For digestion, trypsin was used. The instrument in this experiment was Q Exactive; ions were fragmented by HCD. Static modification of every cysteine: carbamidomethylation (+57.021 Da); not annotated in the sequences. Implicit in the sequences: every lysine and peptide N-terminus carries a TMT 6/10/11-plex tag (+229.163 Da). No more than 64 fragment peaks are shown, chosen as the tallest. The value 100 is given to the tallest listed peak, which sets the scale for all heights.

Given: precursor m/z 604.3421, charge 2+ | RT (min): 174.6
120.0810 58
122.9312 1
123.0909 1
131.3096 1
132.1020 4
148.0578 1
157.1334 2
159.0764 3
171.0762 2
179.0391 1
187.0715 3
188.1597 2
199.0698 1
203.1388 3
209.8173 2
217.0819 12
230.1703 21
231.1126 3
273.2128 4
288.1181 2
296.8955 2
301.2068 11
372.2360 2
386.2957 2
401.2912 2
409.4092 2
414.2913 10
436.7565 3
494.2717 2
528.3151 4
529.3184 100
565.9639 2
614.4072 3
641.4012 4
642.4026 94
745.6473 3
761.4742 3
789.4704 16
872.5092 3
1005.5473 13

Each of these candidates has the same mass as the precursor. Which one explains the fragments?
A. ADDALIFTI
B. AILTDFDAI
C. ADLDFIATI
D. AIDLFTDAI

D - AIDLFTDAI.

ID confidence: very high
Matched peaks: F immonium at 120.0810 | y1 at 132.1020 | int. DA-CO at 159.0764 | int. DA at 187.0715 | int. TD-H2O at 199.0698 | y2 at 203.1388 | int. TD at 217.0819 | tag ion at 230.1703 | a1 at 273.2128 | int. TDA at 288.1181 | b1 at 301.2068 | a2 at 386.2957 | b2 at 414.2913 | b3 at 529.3184 | a4 at 614.4072 | b4 at 642.4026 | a5 at 761.4742 | b5 at 789.4704 | b6-H2O at 872.5092 | b7 at 1005.5473